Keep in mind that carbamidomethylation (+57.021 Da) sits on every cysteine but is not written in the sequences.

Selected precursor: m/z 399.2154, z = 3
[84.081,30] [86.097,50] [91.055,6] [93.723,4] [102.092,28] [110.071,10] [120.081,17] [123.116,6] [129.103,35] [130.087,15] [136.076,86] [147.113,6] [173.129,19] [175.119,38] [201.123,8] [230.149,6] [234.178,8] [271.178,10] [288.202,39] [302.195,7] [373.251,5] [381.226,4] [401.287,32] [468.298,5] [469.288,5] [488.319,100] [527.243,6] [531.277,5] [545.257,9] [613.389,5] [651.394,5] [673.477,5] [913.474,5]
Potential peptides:
1) TKEDAYSIIR | 99%
Modifications: none; Formula: C52H86N14O18; Precursor error: -0.1 ppm; Bonds covered: 6 of 9
Fragment ions: 84.081 [imm K-NH3], 86.097 [imm L/I], 136.076 [imm Y], 173.129 [int(SI-CO)], 175.119 [y1], 201.123 [int(SI)], 230.149 [b2], 271.178 [y2-NH3], 288.202 [y2], 401.287 [y3], 488.319 [y4], 527.243 [b5-H2O], 545.257 [b5]

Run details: The sample derives from Verticillium dahliae JR2. The sample: strain: JR2; material: mycelium; medium: potato dextrose medium; time: 72 h growth; extract: GFP-Trap affinity pull-down. Digestion was done with trypsin. Instrument | Q Exactive HF. Peaks come from MaxQuant's processed lists, in which most multiply charged fragments are given as 1+.